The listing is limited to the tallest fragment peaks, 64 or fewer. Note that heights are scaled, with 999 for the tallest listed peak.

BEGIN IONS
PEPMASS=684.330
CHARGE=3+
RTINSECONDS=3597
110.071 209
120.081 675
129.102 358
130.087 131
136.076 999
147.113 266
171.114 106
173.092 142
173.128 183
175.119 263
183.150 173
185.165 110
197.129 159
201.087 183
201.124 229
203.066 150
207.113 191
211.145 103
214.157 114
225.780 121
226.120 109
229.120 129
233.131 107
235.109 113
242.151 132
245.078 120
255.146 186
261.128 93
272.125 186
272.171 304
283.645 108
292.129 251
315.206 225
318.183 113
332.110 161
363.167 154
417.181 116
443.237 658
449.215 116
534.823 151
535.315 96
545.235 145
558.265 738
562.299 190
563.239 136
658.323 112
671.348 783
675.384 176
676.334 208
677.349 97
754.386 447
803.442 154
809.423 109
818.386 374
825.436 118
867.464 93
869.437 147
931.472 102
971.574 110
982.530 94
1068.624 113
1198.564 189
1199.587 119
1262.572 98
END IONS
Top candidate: EAAYQIISDELM[+15.9949]LDGNPR (confidence 0.99)
Calculated monoisotopic mass: 2049.9677 Da
Share of listed intensity explained: 61%
Bond coverage: 11 of 17
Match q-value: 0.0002
Precursor neutral mass: 2049.968 Da
Peak assignments:
175.119,y(1) +R
272.171,y(2) +P
443.237,y(4) +GN
558.265,y(5) +D
671.348,y(6) +L
818.386,y(7) +M[+15.9949]
931.472,y(8) +L
1262.572,y(11) +SDE
201.087,b(2) +EA
272.125,b(3) +A
676.334,b(6) +YQI
255.146,y(2)-NH3
754.386,y(7)-CH4SO
417.181,b(4)-H2O
545.235,b(5)-H2O
658.323,b(6)-H2O
173.092,a(2)
173.128,int IS-CO
201.124,int IS
203.066,int SD
207.113,int AY-CO
214.157,int QI-CO
229.120,int LD
233.131,int LM[+15.9949]-CO
235.109,int AY
242.151,int QI
245.078,int DE
261.128,int LM[+15.9949]
292.129,int YQ
332.110,int SDE
363.167,int AYQ
136.076,imm. Y

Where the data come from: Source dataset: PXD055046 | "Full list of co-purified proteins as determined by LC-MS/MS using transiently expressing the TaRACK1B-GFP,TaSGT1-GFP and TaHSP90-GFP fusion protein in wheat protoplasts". Derived from Triticum aestivum. Sample conditions: material: protoplasts; genotype: transient expression of TaSGT1-GFP; treatment: bait TaSGT1-GFP; time: 16 h after transfection; extract: immunoprecipitation eluate. The digestion used trypsin. Fragmentation by HCD.